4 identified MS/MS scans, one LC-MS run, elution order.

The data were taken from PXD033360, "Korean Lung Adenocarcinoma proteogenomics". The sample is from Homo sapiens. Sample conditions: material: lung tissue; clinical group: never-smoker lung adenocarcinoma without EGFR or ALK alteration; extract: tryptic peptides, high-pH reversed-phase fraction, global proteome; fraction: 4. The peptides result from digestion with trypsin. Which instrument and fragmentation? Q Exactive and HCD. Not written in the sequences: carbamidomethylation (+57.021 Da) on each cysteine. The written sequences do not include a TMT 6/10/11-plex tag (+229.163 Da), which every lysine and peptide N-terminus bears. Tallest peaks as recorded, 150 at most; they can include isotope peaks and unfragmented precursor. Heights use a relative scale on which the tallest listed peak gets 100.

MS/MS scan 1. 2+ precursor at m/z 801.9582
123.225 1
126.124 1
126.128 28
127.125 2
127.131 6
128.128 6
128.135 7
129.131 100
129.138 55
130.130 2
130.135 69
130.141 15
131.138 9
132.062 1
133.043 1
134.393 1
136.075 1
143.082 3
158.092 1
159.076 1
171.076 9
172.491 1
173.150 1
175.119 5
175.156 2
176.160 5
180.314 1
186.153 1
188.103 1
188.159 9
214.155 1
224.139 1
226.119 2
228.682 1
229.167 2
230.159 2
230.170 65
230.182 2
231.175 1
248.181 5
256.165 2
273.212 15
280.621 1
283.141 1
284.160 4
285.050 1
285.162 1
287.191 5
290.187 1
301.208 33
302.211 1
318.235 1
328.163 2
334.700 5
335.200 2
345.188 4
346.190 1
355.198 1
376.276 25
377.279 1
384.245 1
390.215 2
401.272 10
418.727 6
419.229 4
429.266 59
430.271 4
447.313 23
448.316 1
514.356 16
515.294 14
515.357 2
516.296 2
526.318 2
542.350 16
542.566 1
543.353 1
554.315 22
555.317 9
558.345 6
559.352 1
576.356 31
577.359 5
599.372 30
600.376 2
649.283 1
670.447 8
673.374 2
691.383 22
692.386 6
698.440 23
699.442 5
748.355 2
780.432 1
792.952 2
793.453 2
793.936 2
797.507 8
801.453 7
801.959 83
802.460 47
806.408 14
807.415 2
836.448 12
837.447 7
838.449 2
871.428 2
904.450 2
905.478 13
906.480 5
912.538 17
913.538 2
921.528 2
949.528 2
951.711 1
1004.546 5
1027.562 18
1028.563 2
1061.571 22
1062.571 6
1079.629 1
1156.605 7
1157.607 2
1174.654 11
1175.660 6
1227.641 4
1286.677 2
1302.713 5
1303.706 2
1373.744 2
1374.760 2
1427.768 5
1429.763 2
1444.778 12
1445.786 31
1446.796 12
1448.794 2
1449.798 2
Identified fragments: 376.276 = y1 +K | 447.313 = y2 +A | 576.356 = y3 +E | 691.383 = y4 +D | 806.408 = y5 +D | 905.478 = y6 +V | 1004.546 = y7 +V | 1061.571 = y8 +G | 1174.654 = y9 +I | 1302.713 = y10 +Q | 301.208 = b1 +A | 429.266 = b2 +Q | 542.350 = b3 +I | 599.372 = b4 +G | 698.440 = b5 +V | 797.507 = b6 +V | 912.538 = b7 +D | 1027.562 = b8 +D | 1156.605 = b9 +E | 1227.641 = b10 +A | 558.345 = y3-18 | 673.374 = y4-18 | 273.212 = a1 | 401.272 = a2 | 514.356 = a3 | 670.447 = a5 | 792.952 = p-18^2 | 801.959 = p^2 | 256.165 = internal GVV | 230.170 = tag ion | 126.124 = reporter ion | 126.128 = reporter ion | 127.125 = reporter ion | 127.131 = reporter ion | 128.128 = reporter ion | 128.135 = reporter ion | 129.131 = reporter ion | 129.138 = reporter ion | 130.130 = reporter ion | 130.135 = reporter ion | 130.141 = reporter ion | 131.138 = reporter ion | 231.175 = tag ion iso1 | 302.211 = b1 iso1 | 377.279 = y1 iso1 | 430.271 = b2 iso1 | 448.316 = y2 iso1 | 515.357 = a3 iso1 | 543.353 = b3 iso1 | 559.352 = y3-18 iso1 | 577.359 = y3 iso1 | 600.376 = b4 iso1 | 692.386 = y4 iso1 | 699.442 = b5 iso1 | 793.453 = p-18^2 iso1 | 802.460 = p^2 iso1 | 807.415 = y5 iso1 | 906.480 = y6 iso1 | 913.538 = b7 iso1 | 1028.563 = b8 iso1 | 1062.571 = y8 iso1 | 1157.607 = b9 iso1 | 1175.660 = y9 iso1 | 1303.706 = y10 iso1
Peptide call: AQIGVVDDEAK
How sure: confident
Not ruled out: none found
Modified residues: only the fixed ones; Monoisotopic mass: 1601.9030 Da; Mass error: -0.7 ppm; From protein: Villin-like protein (VILL, O15195); Protein's organism: Homo sapiens; Residues the ladder does not order: none

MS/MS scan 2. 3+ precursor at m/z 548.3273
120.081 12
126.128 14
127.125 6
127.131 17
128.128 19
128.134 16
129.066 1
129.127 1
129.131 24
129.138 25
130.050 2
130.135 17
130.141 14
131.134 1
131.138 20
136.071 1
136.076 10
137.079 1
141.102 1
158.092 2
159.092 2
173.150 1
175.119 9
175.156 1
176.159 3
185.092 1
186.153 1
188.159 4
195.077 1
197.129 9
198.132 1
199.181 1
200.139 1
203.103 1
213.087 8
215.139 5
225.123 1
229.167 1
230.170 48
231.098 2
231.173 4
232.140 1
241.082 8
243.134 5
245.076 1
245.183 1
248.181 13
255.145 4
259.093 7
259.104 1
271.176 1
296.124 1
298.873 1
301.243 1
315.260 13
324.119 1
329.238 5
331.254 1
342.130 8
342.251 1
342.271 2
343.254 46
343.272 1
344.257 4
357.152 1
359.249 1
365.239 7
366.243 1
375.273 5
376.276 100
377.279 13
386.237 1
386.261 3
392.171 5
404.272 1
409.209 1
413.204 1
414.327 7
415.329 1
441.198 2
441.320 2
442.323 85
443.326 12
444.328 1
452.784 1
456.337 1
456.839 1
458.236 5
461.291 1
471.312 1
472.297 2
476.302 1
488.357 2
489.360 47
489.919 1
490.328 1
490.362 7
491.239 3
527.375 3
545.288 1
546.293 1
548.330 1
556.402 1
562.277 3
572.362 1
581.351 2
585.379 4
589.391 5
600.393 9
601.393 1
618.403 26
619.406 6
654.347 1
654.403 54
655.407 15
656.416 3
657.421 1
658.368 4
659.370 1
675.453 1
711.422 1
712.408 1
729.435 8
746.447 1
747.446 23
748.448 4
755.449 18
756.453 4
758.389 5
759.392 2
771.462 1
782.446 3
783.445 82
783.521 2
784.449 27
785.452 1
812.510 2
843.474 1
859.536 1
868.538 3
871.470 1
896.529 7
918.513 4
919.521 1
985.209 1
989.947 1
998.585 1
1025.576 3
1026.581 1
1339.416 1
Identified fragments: 376.276 = y1 +K | 489.360 = y2 +I | 245.183 = y2^2 | 618.403 = y3 +E | 747.446 = y4 +E | 343.254 = b1 +I | 442.323 = b2 +V | 654.403 = b4 +PD | 783.445 = b5 +E | 896.529 = b6 +I | 1025.576 = b7 +E | 359.249 = y1-17 | 600.393 = y3-18 | 729.435 = y4-18 | 315.260 = a1 | 414.327 = a2 | 755.449 = a5 | 868.538 = a6 | 548.330 = p^3 | 185.092 = internal PD-28 | 197.129 = internal VP | 213.087 = internal PD | 215.139 = internal EI-28 | 225.123 = internal EI-18 | 231.098 = internal EE-28 | 241.082 = internal EE-18 | 243.134 = internal EI | 245.076 = internal DE | 259.093 = internal EE | 324.119 = internal PDE-18 | 342.130 = internal PDE | 441.198 = internal VPDE | 230.170 = tag ion | 126.128 = reporter ion | 127.125 = reporter ion | 127.131 = reporter ion | 128.128 = reporter ion | 128.134 = reporter ion | 129.127 = reporter ion | 129.131 = reporter ion | 129.138 = reporter ion | 130.135 = reporter ion | 130.141 = reporter ion | 131.134 = reporter ion | 131.138 = reporter ion | 198.132 = internal VP iso1 | 231.173 = tag ion iso1 | 344.257 = b1 iso1 | 377.279 = y1 iso1 | 415.329 = a2 iso1 | 443.326 = b2 iso1 | 444.328 = b2 iso2 | 490.362 = y2 iso1 | 601.393 = y3-18 iso1 | 619.406 = y3 iso1 | 655.407 = b4 iso1 | 748.448 = y4 iso1 | 756.453 = a5 iso1 | 784.449 = b5 iso1 | 785.452 = b5 iso2 | 1026.581 = b7 iso1
Peptide call: IVPDEIEEIK
How sure: confident
Not ruled out: none found
Modified residues: only the fixed ones; Monoisotopic mass: 1641.9595 Da; Mass error: +0.4 ppm; From protein: Gephyrin (GPHN, Q9NQX3); Protein's organism: Homo sapiens; Residues the ladder does not order: P3-D4

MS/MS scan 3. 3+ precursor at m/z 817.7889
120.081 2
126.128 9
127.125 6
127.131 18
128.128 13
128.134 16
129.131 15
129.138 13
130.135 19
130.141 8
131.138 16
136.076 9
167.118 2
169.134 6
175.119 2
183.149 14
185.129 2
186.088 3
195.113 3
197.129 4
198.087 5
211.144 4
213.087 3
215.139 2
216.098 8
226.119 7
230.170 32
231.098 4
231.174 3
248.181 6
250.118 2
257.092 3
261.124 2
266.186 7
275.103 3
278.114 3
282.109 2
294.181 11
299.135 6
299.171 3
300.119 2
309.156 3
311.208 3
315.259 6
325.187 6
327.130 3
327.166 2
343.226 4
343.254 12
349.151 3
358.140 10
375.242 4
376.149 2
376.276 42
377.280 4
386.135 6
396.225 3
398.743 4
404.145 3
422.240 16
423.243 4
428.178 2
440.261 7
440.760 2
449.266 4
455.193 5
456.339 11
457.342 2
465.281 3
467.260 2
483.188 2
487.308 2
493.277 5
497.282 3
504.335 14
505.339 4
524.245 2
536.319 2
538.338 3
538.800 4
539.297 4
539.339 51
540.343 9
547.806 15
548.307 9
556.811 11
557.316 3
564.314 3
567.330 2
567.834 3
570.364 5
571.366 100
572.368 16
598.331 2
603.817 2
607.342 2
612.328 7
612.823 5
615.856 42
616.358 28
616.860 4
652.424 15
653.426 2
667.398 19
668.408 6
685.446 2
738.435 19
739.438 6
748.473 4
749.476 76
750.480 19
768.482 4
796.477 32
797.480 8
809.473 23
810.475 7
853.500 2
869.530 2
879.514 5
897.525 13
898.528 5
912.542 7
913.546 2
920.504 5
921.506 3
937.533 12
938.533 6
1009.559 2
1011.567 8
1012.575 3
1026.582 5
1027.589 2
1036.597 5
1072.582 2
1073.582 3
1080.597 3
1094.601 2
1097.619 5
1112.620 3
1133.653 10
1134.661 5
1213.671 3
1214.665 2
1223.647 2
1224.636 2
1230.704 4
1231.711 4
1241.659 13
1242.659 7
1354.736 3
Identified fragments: 376.276 = y1 +K | 539.339 = y2 +Y | 652.424 = y3 +I | 749.476 = y4 +P | 375.242 = y4^2 | 912.542 = y5 +Y | 1026.582 = y6 +N | 1097.619 = y7 +A | 343.254 = b1 +L | 456.339 = b2 +L | 571.366 = b3 +D | 796.477 = b5 +PQ | 897.525 = b6 +T | 1011.567 = b7 +N | 1112.620 = b8 +T | 1241.659 = b9 +E | 1354.736 = b10 +I | 1009.559 = y6-17 | 1080.597 = y7-17 | 879.514 = b6-18 | 1094.601 = b8-18 | 1223.647 = b9-18 | 1224.636 = b9-17 | 315.259 = a1 | 768.482 = a5 | 869.530 = a6 | 1213.671 = a9 | 183.149 = internal PI-28 | 185.129 = internal IA | 186.088 = internal AN | 198.087 = internal TN-18 | 211.144 = internal PI | 213.087 = internal DP | 216.098 = internal TN | 226.119 = internal PQ | 231.098 = internal TE | 250.118 = internal NY-28 | 261.124 = internal YP | 278.114 = internal NY | 299.171 = internal IAN | 309.156 = internal PQT-18 | 327.166 = internal PQT | 349.151 = internal ANY | 136.076 = imm(Y) | 230.170 = tag ion | 126.128 = reporter ion | 127.125 = reporter ion | 127.131 = reporter ion | 128.128 = reporter ion | 128.134 = reporter ion | 129.131 = reporter ion | 129.138 = reporter ion | 130.135 = reporter ion | 130.141 = reporter ion | 131.138 = reporter ion | 231.174 = tag ion iso1 | 377.280 = y1 iso1 | 457.342 = b2 iso1 | 540.343 = y2 iso1 | 572.368 = b3 iso1 | 653.426 = y3 iso1 | 750.480 = y4 iso1 | 797.480 = b5 iso1 | 898.528 = b6 iso1 | 913.546 = y5 iso1 | 1012.575 = b7 iso1 | 1027.589 = y6 iso1 | 1214.665 = a9 iso1 | 1242.659 = b9 iso1
Peptide call: LLDPQTNTEIANYPIYK
How sure: confident
Not ruled out: none found
Modified residues: only the fixed ones; Monoisotopic mass: 2450.3463 Da; Mass error: -0.6 ppm; From protein: Rab GTPase-activating protein 1 (RABGAP1, Q9Y3P9); Protein's organism: Homo sapiens; Residues the ladder does not order: P4-Q5

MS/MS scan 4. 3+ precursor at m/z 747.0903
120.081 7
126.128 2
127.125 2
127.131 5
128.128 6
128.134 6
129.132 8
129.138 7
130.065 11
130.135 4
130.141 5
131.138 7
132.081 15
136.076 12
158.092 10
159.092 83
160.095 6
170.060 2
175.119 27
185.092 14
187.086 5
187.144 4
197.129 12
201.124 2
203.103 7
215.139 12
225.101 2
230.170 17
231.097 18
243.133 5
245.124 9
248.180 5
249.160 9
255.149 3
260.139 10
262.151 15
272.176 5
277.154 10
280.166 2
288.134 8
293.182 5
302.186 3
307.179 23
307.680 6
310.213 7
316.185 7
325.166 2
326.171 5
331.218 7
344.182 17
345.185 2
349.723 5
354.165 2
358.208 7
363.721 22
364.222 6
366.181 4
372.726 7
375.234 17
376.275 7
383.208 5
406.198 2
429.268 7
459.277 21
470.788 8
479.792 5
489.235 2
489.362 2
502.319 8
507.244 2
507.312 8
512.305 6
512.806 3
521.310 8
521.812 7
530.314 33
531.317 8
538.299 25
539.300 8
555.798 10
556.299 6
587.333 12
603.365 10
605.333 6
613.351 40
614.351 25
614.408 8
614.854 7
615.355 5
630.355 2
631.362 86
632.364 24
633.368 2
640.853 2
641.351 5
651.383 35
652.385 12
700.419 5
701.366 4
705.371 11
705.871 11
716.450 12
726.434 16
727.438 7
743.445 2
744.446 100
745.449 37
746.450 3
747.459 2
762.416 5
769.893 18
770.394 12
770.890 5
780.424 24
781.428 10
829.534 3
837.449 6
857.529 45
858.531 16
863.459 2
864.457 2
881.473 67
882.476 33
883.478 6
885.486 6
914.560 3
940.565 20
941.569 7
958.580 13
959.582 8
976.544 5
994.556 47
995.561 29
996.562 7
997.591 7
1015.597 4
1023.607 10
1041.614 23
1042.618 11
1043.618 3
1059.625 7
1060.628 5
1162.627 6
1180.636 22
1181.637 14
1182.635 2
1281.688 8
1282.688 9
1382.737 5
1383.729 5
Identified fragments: 175.119 = y1 +R | 262.151 = y2 +S | 375.234 = y3 +L | 538.299 = y4 +Y | 651.383 = y5 +L | 780.424 = y6 +E | 881.473 = y7 +T | 994.556 = y8 +L | 1180.636 = y9 +W | 1281.688 = y10 +T | 641.351 = y10^2 | 1382.737 = y11 +T | 331.218 = b1 +T | 459.277 = b2 +Q | 530.314 = b3 +A | 631.362 = b4 +T | 744.446 = b5 +L | 857.529 = b6 +L | 958.580 = b7 +T | 1059.625 = b8 +T | 158.092 = y1-17 | 245.124 = y2-17 | 358.208 = y3-17 | 762.416 = y6-18 | 863.459 = y7-18 | 976.544 = y8-18 | 1162.627 = y9-18 | 512.305 = b3-18 | 613.351 = b4-18 | 726.434 = b5-18 | 940.565 = b7-18 | 1041.614 = b8-18 | 502.319 = a3 | 603.365 = a4 | 716.450 = a5 | 829.534 = a6 | 185.092 = internal TT-18 | 187.144 = internal TL-28 | 197.129 = internal TL-18 | 201.124 = internal LS | 203.103 = internal TT | 215.139 = internal TL | 231.097 = internal TE | 243.133 = internal EL | 249.160 = internal LY-28 | 260.139 = internal TW-28 | 277.154 = internal LY | 288.134 = internal TW | 316.185 = internal LTT | 326.171 = internal LTE-18 | 344.182 = internal LTE | 406.198 = internal ELY | 429.268 = internal TLLT | 507.244 = internal TELY | 136.076 = imm(Y) | 159.092 = imm(W) | 230.170 = tag ion | 126.128 = reporter ion | 127.125 = reporter ion | 127.131 = reporter ion | 128.128 = reporter ion | 128.134 = reporter ion | 129.132 = reporter ion | 129.138 = reporter ion | 130.135 = reporter ion | 130.141 = reporter ion | 131.138 = reporter ion | 160.095 = imm(W) iso1 | 345.185 = internal LTE iso1 | 531.317 = b3 iso1 | 539.300 = y4 iso1 | 614.351 = b4-18 iso1 | 615.355 = b4-18 iso2 | 632.364 = b4 iso1 | 633.368 = b4 iso2 | 652.385 = y5 iso1 | 727.438 = b5-18 iso1 | 745.449 = b5 iso1 | 746.450 = b5 iso2 | 747.459 = b5 iso3 | 781.428 = y6 iso1 | 858.531 = b6 iso1 | 864.457 = y7-18 iso1 | 882.476 = y7 iso1 | 883.478 = y7 iso2 | 941.569 = b7-18 iso1 | 959.582 = b7 iso1 | 995.561 = y8 iso1 | 996.562 = y8 iso2 | 1042.618 = b8-18 iso1 | 1043.618 = b8-18 iso2 | 1060.628 = b8 iso1 | 1181.637 = y9 iso1 | 1182.635 = y9 iso2 | 1282.688 = y10 iso1 | 1383.729 = y11 iso1
Peptide call: TQATLLTTWLTELYLSR
How sure: confident
Not ruled out: none found
Modified residues: only the fixed ones; Monoisotopic mass: 2238.2463 Da; Mass error: +1.2 ppm; From protein: Vacuolar protein sorting-associated protein 18 homolog (VPS18, Q9P253); Protein's organism: Homo sapiens; Residues the ladder does not order: none